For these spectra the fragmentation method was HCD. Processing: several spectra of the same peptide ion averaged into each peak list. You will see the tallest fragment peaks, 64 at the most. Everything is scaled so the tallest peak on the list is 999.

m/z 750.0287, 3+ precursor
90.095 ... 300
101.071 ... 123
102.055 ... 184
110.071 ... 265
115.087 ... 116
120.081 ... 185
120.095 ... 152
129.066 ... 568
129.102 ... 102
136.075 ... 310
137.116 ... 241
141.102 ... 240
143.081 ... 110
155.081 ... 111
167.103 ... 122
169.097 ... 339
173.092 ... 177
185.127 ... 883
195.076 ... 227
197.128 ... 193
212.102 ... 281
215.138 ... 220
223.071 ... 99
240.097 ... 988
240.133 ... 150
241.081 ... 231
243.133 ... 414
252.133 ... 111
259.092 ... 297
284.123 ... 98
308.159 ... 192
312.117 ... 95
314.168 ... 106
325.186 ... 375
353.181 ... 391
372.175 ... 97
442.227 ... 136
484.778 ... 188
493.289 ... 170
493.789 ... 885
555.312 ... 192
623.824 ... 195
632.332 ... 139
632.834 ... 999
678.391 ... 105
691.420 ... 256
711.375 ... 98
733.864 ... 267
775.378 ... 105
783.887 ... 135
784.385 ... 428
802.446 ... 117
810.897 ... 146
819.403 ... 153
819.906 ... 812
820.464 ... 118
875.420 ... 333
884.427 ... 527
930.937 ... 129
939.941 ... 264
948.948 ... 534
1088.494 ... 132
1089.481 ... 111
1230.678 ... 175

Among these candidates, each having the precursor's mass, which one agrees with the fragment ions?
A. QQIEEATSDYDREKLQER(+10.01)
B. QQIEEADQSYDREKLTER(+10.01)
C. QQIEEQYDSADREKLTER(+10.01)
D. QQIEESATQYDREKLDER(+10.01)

Best fit: A
The number of matched b and y ions is 10 for A, 6 for B, 5 for C and 5 for D.

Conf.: 99%
Peak annotations: 101.071 a1 | 102.055 immonium E | 136.075 immonium Y | 185.127 y1 | 240.097 b2-17 | 314.168 y2 | 353.181 b3-17 | 372.175 int. IEE | 442.227 y3 | 484.778 y7^2+ | 555.312 y4 | 623.824 y9^2+ | 775.378 y12^2+ | 810.897 y13^2+ | 875.420 y14^2+ | 930.937 y15-18^2+ | 939.941 y15^2+